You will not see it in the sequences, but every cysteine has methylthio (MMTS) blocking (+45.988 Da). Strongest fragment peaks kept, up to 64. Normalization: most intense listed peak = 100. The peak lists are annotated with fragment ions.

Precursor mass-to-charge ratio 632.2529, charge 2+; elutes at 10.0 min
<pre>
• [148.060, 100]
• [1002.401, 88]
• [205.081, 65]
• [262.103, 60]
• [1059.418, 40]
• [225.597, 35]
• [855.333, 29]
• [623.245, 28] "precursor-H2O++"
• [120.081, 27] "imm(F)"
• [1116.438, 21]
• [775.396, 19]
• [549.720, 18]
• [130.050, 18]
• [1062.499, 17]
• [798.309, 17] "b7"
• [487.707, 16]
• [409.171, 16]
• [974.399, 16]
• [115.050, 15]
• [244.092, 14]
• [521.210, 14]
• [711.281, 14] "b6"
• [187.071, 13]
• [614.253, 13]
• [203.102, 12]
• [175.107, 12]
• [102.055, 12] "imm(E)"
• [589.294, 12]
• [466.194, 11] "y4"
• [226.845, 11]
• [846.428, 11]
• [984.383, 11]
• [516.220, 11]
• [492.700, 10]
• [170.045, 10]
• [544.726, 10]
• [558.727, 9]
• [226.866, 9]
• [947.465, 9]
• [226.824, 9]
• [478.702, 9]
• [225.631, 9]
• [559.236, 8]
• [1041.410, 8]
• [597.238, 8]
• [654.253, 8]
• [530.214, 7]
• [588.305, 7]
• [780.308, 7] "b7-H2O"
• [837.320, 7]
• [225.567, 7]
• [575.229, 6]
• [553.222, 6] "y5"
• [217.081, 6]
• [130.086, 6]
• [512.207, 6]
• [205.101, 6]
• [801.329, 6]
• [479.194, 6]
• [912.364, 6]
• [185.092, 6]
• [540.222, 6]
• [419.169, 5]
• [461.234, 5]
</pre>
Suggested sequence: VSVEFCSACAR
Match confidence: possible
Measured neutral mass: 1262.491 Da

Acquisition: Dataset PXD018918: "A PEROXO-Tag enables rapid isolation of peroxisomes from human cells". Derived from Homo sapiens. Sample details: strain: HEK293T; material: peroxisome immunoprecipitate; extract: anti-HA immunoprecipitation (PEROXO-IP); pool: Control-PEROXO and HA-PEROXO cells combined, high pH fractionated. Proteins were digested with trypsin. Tandem mass spectra were obtained on Q Exactive HF-X by means of HCD fragmentation.